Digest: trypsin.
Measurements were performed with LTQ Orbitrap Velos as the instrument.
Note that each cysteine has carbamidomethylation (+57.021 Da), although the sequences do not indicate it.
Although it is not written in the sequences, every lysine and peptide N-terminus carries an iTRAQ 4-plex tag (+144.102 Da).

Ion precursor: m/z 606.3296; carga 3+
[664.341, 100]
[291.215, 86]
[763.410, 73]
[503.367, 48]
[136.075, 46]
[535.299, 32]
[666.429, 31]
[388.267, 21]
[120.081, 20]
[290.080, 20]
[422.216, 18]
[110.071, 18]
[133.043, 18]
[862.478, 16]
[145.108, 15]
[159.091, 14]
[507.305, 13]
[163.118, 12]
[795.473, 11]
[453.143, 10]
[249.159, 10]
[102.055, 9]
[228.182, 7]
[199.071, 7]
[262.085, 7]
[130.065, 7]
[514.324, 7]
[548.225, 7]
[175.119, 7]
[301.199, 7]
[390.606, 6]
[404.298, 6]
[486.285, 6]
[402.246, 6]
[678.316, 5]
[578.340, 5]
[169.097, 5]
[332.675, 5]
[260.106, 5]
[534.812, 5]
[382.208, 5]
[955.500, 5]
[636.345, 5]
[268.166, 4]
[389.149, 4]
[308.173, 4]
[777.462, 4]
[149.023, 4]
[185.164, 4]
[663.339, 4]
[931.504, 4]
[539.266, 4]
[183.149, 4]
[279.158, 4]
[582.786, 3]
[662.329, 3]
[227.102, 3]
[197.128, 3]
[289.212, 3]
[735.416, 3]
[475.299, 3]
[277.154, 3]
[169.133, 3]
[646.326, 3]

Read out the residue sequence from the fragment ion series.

Neutral mass 1815.967 Da (precursor m/z 606.3296, 3+).

y series, reading in from the C-terminus, initial value water plus a proton (19.018):
y1 291.215: +272.197 = K(+144.10)
y3 503.367: +212.152 = a gap consistent with L/I + V
y4 666.429: +163.062 = Y
y5 795.473: +129.044 = E
y6 955.500: +160.027 = C(+57.02)
Subtract the last y ion from the whole peptide (MH+): 861.47 = an unassigned stretch

With a proton (1.007) as the starting point, the b ladder from the N-terminus reads:
b1 308.173: +307.166 = Y with the terminal +144.10
b2 422.216: +114.043 = N
b3 535.299: +113.083 = L/I
b4 664.341: +129.042 = E
b5 763.410: +99.069 = V
b6 862.478: +99.068 = V

That gives YNLEVVCEY{212.152}K; these steps do not settle the rest. Mass does not tell L from I, so L stands for either.

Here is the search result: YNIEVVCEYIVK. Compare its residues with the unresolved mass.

212.152: IV, 212.152 by calculation
The peptide's calculated mass is 1815.968 Da.

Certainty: very high
Annotated peaks: immonium E 102.055; immonium C(cam) 133.043; immonium Y 136.075; cleaved tag 145.108; int YI-CO 249.159; int VC 260.106; int CE-CO 262.085; int YI 277.154; int CE 290.080; y1 291.215; b1 308.173; int VCE 389.149; b2 422.216; int CEY 453.143; y3 503.367; a3 507.305; b3 535.299; a4 636.345; b4-H2O 646.326; b4 664.341; y4 666.429; a5 735.416; b5 763.410; y5-H2O 777.462; y5 795.473; b6 862.478; y6 955.500